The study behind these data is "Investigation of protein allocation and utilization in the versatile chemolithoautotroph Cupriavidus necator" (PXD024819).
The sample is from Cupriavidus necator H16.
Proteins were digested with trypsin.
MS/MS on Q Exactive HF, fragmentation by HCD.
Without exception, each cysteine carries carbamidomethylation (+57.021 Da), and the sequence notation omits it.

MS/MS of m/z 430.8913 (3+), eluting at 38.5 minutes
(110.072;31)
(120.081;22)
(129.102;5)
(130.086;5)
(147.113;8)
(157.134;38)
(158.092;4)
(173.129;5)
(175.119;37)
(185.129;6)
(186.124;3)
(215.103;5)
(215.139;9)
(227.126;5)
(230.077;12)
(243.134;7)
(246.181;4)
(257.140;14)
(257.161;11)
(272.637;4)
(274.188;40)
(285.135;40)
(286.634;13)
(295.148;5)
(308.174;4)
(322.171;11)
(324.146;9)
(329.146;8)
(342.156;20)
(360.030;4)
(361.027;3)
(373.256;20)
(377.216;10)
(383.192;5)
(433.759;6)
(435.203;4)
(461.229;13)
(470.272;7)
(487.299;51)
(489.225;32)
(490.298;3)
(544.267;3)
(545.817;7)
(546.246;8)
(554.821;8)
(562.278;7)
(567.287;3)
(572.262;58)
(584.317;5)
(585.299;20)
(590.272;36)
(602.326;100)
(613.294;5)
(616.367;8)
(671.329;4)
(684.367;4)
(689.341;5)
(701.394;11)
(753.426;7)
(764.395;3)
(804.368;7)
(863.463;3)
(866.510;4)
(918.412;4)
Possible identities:
  HFGFTVDNVVR - 0.99
PTMs: none; Bonds covered: 9 of 10; Source protein: Transketolase (tktA, Q0K6Z9); Protein positions: 660-670; Measured neutral mass: 1289.652 Da; Residues the ladder does not order: H1-F2
Ions assigned:
mz,ion
110.072,immonium H
120.081,immonium F
158.092,y1-NH3
175.119,y1
215.103,int VD
230.077,int DN
257.140,a2
257.161,y2-NH3
274.188,y2
285.135,b2
286.634,b5-H2O(2+)
324.146,b3-H2O
329.146,int VDN
342.156,b3
373.256,y3
461.229,a4
470.272,y4-NH3
487.299,y4
489.225,b4
562.278,a5
572.262,b5-H2O
584.317,y5-H2O
585.299,y5-NH3
590.272,b5
602.326,y5
671.329,b6-H2O
684.367,y6-NH3
689.341,b6
701.394,y6
804.368,b7
918.412,b8